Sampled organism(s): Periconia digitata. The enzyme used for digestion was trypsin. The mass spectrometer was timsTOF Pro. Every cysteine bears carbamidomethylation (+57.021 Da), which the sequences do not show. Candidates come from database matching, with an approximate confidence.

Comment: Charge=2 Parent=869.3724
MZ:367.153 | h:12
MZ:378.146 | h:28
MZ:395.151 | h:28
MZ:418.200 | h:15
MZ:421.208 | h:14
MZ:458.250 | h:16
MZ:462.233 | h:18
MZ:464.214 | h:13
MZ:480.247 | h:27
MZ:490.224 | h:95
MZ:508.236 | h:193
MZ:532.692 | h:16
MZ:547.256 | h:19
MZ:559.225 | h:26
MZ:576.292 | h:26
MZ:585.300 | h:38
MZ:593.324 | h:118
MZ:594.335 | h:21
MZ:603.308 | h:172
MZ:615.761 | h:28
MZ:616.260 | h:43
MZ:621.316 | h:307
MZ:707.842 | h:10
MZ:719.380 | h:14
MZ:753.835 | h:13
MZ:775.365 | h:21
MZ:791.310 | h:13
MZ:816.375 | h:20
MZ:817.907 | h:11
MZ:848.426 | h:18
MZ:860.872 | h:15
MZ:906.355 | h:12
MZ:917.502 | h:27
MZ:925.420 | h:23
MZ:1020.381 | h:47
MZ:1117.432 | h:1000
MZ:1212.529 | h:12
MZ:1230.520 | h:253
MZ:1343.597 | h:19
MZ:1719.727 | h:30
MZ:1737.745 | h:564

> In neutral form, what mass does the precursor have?
From (m/z − 1.00728) × 2 we get 1736.730 Da.

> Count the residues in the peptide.
Its length is 15 residues.

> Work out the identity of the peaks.
m/z 418.200: y3 +QDR
m/z 791.310: y6 +DEE
m/z 1020.381: y8 +ND
m/z 1117.432: y9 +P
m/z 559.225: y9²⁺
m/z 1230.520: y10 +L
m/z 615.761: y10²⁺
m/z 1343.597: y11 +L
m/z 753.835: y12²⁺ +Y
m/z 395.151: b4
m/z 508.236: b5 +L
m/z 621.316: b6 +L
m/z 490.224: b5-H2O
m/z 603.308: b6-H2O
m/z 593.324: a6
m/z 860.872: precursor-NH3²⁺
m/z 1737.745: precursor
m/z 421.208: int GSYL

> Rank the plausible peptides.
SGSYLLPNDDEEQDR
Estimated confidence: 0.99
Other candidates: nothing close

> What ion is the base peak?
m/z 1117.432 is identified as y9, representing the last 9 residues (PNDDEEQDR), charge 1+.

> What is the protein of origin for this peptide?
S-adenosyl-L-methionine-dependent methyltransferase (PDIGIT_LOCUS3039, A0A9W4XRF3), residues 95 to 109.

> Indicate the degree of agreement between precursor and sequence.
The calculated m/z is 869.3817, so the error is -10.7 ppm.

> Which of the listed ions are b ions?
b4, b5 and b6.